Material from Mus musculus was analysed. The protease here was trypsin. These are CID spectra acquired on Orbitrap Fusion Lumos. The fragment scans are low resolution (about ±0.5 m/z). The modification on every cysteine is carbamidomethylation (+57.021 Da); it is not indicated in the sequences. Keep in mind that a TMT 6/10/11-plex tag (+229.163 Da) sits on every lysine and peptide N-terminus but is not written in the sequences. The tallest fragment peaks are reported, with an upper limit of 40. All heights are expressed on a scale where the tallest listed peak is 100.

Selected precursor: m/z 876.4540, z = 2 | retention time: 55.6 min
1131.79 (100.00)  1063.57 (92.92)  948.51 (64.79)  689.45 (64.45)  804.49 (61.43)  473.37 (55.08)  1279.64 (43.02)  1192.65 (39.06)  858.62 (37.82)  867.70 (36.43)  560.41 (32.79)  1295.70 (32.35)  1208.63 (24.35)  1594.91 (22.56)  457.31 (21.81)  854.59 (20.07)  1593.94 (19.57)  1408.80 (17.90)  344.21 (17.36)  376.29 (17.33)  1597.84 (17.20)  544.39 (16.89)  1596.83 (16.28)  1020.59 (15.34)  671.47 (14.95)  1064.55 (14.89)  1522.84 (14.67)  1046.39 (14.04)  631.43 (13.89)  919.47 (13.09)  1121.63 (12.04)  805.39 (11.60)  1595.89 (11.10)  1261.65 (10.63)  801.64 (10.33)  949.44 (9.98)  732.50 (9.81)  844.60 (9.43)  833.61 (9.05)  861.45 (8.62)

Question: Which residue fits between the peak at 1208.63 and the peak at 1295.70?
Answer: The spacing of 87.07 matches serine (S), whose residue mass is 87.03.

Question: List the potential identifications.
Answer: NLSSTTDDESPK
Reliability: 99%
Close rivals: none close

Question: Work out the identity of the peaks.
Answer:
344.21 b1
376.29 y1
457.31 b2
473.37 y2
544.39 b3
560.41 y3
631.43 b4
671.47 y4-H2O
689.45 y4
732.50 b5
804.49 y5
805.39 y5 M+1
833.61 b6
867.70 parent-H2O++
919.47 y6
948.51 b7
949.44 b7 M+1
1020.59 y7
1063.57 b8
1064.55 b8 M+1
1121.63 y8
1192.65 b9
1208.63 y9
1261.65 b10-H2O
1279.64 b10
1295.70 y10
1408.80 y11